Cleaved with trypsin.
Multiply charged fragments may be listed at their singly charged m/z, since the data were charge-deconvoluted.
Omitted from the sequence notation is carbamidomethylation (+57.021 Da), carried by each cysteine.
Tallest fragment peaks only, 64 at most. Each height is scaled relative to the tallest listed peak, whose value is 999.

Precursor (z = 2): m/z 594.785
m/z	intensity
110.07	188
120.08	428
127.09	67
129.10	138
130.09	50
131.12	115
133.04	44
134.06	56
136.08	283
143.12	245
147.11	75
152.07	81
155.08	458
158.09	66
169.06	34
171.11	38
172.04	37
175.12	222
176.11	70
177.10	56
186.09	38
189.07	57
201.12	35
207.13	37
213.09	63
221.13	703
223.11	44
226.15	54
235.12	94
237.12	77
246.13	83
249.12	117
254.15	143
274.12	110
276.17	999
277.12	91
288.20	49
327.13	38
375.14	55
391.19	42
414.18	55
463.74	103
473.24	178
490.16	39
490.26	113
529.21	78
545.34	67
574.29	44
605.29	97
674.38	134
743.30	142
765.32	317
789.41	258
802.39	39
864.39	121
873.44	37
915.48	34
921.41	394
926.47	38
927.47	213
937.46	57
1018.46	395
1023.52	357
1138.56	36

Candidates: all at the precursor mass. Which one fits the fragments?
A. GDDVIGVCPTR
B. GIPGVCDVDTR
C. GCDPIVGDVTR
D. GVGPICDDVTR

Best fit: B
Count of matched b and y ions: 2 for A, 10 for B, 3 for C and 5 for D.

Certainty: 0.99
Peak assignments:
* 133.04 = immonium C(cam)
* 143.12 = a2
* 158.09 = y1-NH3
* 171.11 = b2
* 175.12 = y1
* 254.15 = internal-PGV
* 276.17 = y2
* 375.14 = internal-VCD
* 391.19 = y3
* 414.18 = internal-PGVC
* 473.24 = y4-NH3
* 490.16 = internal-CDVD
* 490.26 = y4
* 529.21 = internal-PGVCD
* 605.29 = y5
* 765.32 = y6
* 864.39 = y7
* 921.41 = y8
* 1018.46 = y9